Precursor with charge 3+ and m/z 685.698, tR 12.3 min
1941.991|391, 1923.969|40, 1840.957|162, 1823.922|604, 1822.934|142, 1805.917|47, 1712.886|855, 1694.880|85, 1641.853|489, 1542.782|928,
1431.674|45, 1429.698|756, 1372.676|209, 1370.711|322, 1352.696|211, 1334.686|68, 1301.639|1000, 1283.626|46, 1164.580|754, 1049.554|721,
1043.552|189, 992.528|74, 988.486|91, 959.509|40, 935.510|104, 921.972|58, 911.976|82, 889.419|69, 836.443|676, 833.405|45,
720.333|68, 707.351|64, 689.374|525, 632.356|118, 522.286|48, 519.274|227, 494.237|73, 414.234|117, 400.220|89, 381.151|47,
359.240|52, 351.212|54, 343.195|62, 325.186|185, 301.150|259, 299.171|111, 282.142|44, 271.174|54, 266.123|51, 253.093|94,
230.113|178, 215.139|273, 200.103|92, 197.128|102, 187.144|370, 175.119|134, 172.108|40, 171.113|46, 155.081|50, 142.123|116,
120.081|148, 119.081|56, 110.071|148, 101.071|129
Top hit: ITQAVLGAHDGGVFGLC[Carbamidomethyl]ALR (prob. 99%)
Molecular formula: C90H147N27O26S
Explained intensity: 87%
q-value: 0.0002
Order not fixed by the main ion series: A18-L19
What each peak is: 101.071: Q immonium, 110.071: H immonium, 120.081: F immonium, 171.113: internal-AV, 172.108: internal-QA-CO, 175.119: y1, 187.144: a2, 197.128: b2-H2O, 200.103: internal-QA, 215.139: b2, 230.113: internal-TQ, 253.093: internal-HD, 266.123: internal-GAH, 271.174: y2-NH3, 299.171: internal-QAV, 301.150: internal-TQA, 325.186: b3-H2O, 343.195: b3, 359.240: y3, 381.151: internal-GAHD, 400.220: internal-TQAV, 414.234: b4, 519.274: y4, 632.356: y5, 689.374: y6, 836.443: y7, 911.976: y18-H2O++, 935.510: y8, 992.528: y9, 1049.554: y10, 1164.580: y11, 1283.626: y12-H2O, 1301.639: y12, 1372.676: y13, 1429.698: y14, 1542.782: y15, 1641.853: y16, 1694.880: y17-H2O, 1712.886: y17, 1822.934: y18-H2O, 1823.922: y18-NH3, 1840.957: y18, 1923.969: y19-H2O, 1941.991: y19

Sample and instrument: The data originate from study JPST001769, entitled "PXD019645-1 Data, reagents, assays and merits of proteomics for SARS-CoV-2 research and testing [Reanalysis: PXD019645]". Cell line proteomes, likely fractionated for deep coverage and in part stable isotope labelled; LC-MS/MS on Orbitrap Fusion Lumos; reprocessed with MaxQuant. The peptides come from proteins digested with trypsin. Recorded on Orbitrap Fusion Lumos.